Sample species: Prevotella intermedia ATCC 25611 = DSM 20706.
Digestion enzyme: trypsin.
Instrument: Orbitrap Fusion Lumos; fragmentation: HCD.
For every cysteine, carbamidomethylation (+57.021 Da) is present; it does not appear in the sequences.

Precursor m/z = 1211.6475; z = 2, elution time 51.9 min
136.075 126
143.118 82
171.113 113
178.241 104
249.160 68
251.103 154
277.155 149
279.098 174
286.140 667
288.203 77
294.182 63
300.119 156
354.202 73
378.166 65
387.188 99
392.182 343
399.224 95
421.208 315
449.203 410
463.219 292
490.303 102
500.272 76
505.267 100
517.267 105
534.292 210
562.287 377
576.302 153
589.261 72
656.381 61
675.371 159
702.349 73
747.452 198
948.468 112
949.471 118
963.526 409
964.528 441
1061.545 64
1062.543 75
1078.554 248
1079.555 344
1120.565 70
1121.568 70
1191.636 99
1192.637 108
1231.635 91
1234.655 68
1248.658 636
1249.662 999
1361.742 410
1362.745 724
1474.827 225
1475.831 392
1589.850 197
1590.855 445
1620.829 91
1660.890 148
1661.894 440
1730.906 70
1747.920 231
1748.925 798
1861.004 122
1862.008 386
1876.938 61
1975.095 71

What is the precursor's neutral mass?
From (m/z − 1.00728) × 2 we get 2421.280 Da.

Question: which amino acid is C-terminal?
Lysine, i.e. K.

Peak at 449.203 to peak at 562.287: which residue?
The step is 113.084; leucine or isoleucine (L/I) has residue mass 113.084 and matches it.

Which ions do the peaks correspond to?
immonium Y (136.075); a(2) (143.118); b(2) (171.113); y(2)-NH3 (277.155); b(3) (286.140); y(2) (294.182); int VDY (378.166); int LSAD (387.188); int DYL (392.182); int DILG (399.224); a(4) (421.208); b(4) (449.203); y(4) (490.303); int DYLL (505.267); a(5) (534.292); b(5) (562.287); b(6) (675.371); y(6) (747.452); b(9) (948.468); b(9) iso1 (949.471); y(8) (963.526); y(8) iso1 (964.528); b(10) (1061.545); b(10) iso1 (1062.543); y(9) (1078.554); y(10) (1191.636); y(10) iso1 (1192.637); y(11) (1248.658); y(12) (1361.742); y(13) (1474.827); y(13) iso1 (1475.831); y(14) (1589.850); y(15) (1660.890); y(16)-NH3 (1730.906); y(16) (1747.920); y(17) (1861.004)

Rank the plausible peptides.
AVDYLLSADILGIDSETRPVFK
Confidence: firm, 99%

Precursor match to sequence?
A theoretical m/z of 1211.6468 puts the error at +0.5 ppm.

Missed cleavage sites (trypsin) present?
No.

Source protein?
3'-5' exonuclease (CLI71_02865, A0A2A6EHN0), residues 38 to 59; number of other genes with the same peptide: 10.